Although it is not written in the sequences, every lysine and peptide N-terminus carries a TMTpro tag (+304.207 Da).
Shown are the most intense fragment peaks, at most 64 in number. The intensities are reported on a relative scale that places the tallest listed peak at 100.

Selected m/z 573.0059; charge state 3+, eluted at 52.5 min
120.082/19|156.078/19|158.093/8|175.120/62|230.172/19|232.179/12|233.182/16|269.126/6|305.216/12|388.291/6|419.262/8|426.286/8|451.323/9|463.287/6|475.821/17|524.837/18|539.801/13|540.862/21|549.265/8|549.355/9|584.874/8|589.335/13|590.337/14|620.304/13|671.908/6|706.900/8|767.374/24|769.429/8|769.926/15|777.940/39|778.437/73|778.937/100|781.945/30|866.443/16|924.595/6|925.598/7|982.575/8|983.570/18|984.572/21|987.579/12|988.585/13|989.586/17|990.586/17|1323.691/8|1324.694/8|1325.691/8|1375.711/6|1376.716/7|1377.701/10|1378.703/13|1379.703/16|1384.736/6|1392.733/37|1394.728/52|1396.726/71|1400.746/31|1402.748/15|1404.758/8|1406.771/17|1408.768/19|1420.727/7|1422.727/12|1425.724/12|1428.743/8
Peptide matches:
* NKVFASSAER (high, 99%)
PTMs: only the fixed ones | Chemical formula: C63[13C]14H127N17[15N]4O22 | Theoretical neutral mass: 1715.9816 Da | Error: +8.3 ppm | Matched intensity: 19% | Bond coverage: 7 of 9 | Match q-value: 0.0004 | Taxon: Mus musculus | Observed mass: 1715.996 Da
Matched peaks:
imm. F: 120.082
y1-NH3: 158.093
y1: 175.120
cleaved tag: 305.216
b1: 419.262
b2++: 426.286
b3++: 475.821
y5: 549.265
b4++: 549.355
b5++: 584.874
y6: 620.304
b7++: 671.908
y7: 767.374
y8: 866.443

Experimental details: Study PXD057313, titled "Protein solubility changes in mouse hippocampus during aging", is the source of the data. Species sampled: Mus musculus. Experimental condition: run type: fraction series; material: hippocampus; fraction: 7. The protein sample was treated with trypsin for digestion. Instrument: Orbitrap Exploris 480; fragmentation: HCD.